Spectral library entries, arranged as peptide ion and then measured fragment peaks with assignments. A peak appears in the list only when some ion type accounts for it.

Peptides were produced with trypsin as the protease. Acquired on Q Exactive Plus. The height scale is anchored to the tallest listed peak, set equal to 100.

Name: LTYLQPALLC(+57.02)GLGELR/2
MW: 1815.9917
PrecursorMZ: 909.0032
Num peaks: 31
136.075 21 imm. Y
169.096 1 int(PA)
175.118 3 y1
187.144 2 a2
197.128 4 b2-H2O
215.138 3 b2
237.123 3 int(TY-CO)
242.149 4 int(LQ)
249.159 6 int(YL-CO)
265.117 3 int(TY)
277.153 6 int(YL)
282.181 2 int(PAL)
288.203 5 y2
360.191 21 b3-H2O
378.201 11 b3
405.212 3 int(YLQ)
463.290 4 a4
474.266 1 y4
491.283 4 b4
506.258 1 int(TYLQ)
644.369 3 y6
654.857 1 y12-H2O++
804.405 8 y7
917.486 6 y8
1030.573 4 y9
1101.605 4 y10
1198.658 100 y11
1308.704 1 y12-H2O
1309.693 5 y12-NH3
1326.714 14 y12
1439.793 4 y13
Est. probability: 99%

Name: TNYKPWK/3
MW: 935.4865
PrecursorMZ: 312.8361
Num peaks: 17
70.066 32 imm. P
74.061 92 y1++
84.081 73 imm. K-NH3
87.056 13 imm. N
129.102 100 y1-H2O
130.086 23 y1-NH3
136.076 47 imm. Y
147.113 26 y1
159.091 15 imm. W
216.097 3 b2
316.164 3 y2-NH3
333.192 24 y2
409.713 5 y6-NH3++
418.225 3 y6++
430.245 59 y3
558.338 14 y4
721.406 5 y5
Est. probability: 99%

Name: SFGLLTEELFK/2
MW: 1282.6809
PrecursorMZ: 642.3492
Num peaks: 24
120.081 48 imm. F
129.102 15 y1-H2O
130.086 3 y1-NH3
143.118 4 int(GL-CO)
147.112 10 y1
171.112 3 int(GL)
207.113 100 a2
233.165 3 int(LF-CO)
235.108 28 b2
261.160 3 int(LF)
292.128 51 b3
294.180 11 y2
360.139 9 int(TEE)
377.220 3 a4
405.213 4 b4
407.263 10 y3
473.223 14 int(LTEE)
536.307 8 y4
665.344 9 y5
766.399 33 y6
861.455 4 y7-H2O
879.481 34 y7
992.549 3 y8
1049.585 31 y9
Est. probability: 99%

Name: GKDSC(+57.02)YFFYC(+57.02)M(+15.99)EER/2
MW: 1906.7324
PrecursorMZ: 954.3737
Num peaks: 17
136.075 11 imm. Y
175.119 38 y1
186.124 40 b2
283.139 45 b3-H2O
301.151 16 b3
304.163 21 y2
676.272 20 y5-CH4SO
839.337 67 y6-CH4SO
903.332 48 y6
986.404 64 y7-CH4SO
1050.398 67 y7
1133.476 100 y8-CH4SO
1197.474 52 y8
1360.535 46 y9
1456.563 21 y10-CH4SO
1658.618 42 y12-CH4SO
1722.627 18 y12
Est. probability: 99%

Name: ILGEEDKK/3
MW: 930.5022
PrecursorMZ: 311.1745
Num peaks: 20
84.045 7 imm. E-H2O
84.081 9 imm. K-NH3
86.097 100 imm. L/I
102.055 5 imm. E
129.102 12 y1-H2O
130.086 3 y1-NH3
143.118 1 int(LG-CO)
147.112 3 y1
159.076 7 int(GE-CO)
171.113 3 int(LG)
187.071 5 int(GE)
199.181 5 a2
244.128 2 int(DK)
257.197 2 y2-H2O
275.208 7 y2
315.659 1 y5-H2O++
390.234 2 y3
501.268 2 y4-H2O
519.278 4 y4
705.341 12 y6
Est. probability: 99%

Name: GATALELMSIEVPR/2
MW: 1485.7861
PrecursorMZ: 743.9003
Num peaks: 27
155.081 4 int(AT-H2O)
157.133 6 int(AL-CO)
173.092 14 int(AT)
175.119 15 y1
185.128 5 int(AL)
212.102 38 b3-H2O
230.113 16 b3
243.133 15 int(LE)
244.130 6 int(ATA)
255.145 16 y2-NH3
272.171 54 y2
273.156 4 a4
283.141 43 b4-H2O
301.149 21 b4
371.239 27 y3
396.225 5 b5-H2O
414.233 7 b5
500.281 28 y4
525.266 14 b6-H2O
543.271 4 b6
613.365 20 y5
638.351 5 b7-H2O
700.398 75 y6
831.440 83 y7
944.521 83 y8
1073.563 100 y9
1186.649 50 y10
Est. probability: 99%